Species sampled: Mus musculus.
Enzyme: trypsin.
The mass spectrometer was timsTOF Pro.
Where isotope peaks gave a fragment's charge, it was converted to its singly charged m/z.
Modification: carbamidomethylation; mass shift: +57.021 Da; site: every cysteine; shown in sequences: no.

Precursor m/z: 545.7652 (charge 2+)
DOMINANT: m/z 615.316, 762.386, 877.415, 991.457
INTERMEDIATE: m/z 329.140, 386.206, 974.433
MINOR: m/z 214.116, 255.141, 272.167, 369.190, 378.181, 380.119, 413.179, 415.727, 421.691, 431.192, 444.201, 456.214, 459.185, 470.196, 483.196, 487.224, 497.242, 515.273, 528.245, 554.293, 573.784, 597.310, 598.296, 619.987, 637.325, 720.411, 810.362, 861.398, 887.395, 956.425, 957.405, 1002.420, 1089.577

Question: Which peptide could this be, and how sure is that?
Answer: VNDFTQNPR
Confidence: confident

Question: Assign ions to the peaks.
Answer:
214.116,b(2)
255.141,y(2)-NH3
272.167,y(2)
329.140,b(3)
369.190,y(3)-NH3
386.206,y(3)
459.185,b(4)-NH3
487.224,y(8)-H2O++
497.242,y(4)-NH3
597.310,y(5)-H2O
598.296,y(5)-NH3
615.316,y(5)
762.386,y(6)
877.415,y(7)
974.433,y(8)-NH3
991.457,y(8)

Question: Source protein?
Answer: Ropporin-1 (Ropn1, Q9ESG2), residues 200 to 208.

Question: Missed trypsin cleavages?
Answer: No site was missed.

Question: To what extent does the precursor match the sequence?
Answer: m/z calculated: 545.7674. Resulting error: -4.1 ppm.

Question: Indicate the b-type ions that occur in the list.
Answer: b2 and b3.